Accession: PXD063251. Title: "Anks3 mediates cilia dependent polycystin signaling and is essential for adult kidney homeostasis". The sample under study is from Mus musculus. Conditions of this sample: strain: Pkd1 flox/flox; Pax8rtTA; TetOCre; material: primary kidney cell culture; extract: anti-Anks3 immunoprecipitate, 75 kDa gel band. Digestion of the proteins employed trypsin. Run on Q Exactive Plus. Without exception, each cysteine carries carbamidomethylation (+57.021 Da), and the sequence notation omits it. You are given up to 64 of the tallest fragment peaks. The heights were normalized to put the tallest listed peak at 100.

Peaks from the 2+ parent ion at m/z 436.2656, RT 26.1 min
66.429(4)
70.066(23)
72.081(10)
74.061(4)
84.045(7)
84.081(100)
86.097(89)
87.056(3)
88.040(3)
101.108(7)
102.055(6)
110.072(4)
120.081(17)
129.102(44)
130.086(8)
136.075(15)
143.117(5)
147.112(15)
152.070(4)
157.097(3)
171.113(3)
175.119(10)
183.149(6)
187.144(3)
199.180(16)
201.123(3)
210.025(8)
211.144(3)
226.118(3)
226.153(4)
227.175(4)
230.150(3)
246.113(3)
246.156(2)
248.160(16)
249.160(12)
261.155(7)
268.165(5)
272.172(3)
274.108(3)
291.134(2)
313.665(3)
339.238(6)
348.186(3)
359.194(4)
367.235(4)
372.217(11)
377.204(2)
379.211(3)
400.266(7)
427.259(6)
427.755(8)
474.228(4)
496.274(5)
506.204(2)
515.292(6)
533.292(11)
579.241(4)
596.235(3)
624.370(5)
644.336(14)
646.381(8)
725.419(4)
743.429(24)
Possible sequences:
1. KPLGVETK (confidence 0.99)
Modifications: none
Elemental formula: C39H70N10O12
Precursor error: -0.9 ppm
Matched intensity: 72%
Bonds covered: 6 of 7
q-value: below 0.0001
Source protein: Sciellin (Scel, Q9EQG3)
Position in protein: 590-597
Organism: Mus musculus
Residues the ladder does not order: G4-V5
Peaks accounted for: 70.07 is immonium P, 72.08 is immonium V, 74.06 is immonium T, 84.05 is immonium E-H2O, 84.08 is immonium K-NH3, 86.10 is immonium L/I, 101.11 is a1, 102.06 is immonium E, 129.10 is y1-H2O, 130.09 is y1-NH3, 143.12 is internal-LG-CO, 147.11 is y1, 157.10 is internal-GV, 171.11 is internal-LG, 183.15 is internal-PL-CO, 211.14 is internal-PL, 226.15 is b2, 230.15 is y2-H2O, 248.16 is y2, 268.17 is internal-PLG, 339.24 is b3, 359.19 is y3-H2O, 367.24 is internal-PLGV, 372.22 is y7++, 377.20 is y3, 427.26 is p-H2O++, 427.76 is p-NH3++, 496.27 is internal-PLGVE, 533.29 is y5, 624.37 is b6, 646.38 is y6, 725.42 is b7, 743.43 is y7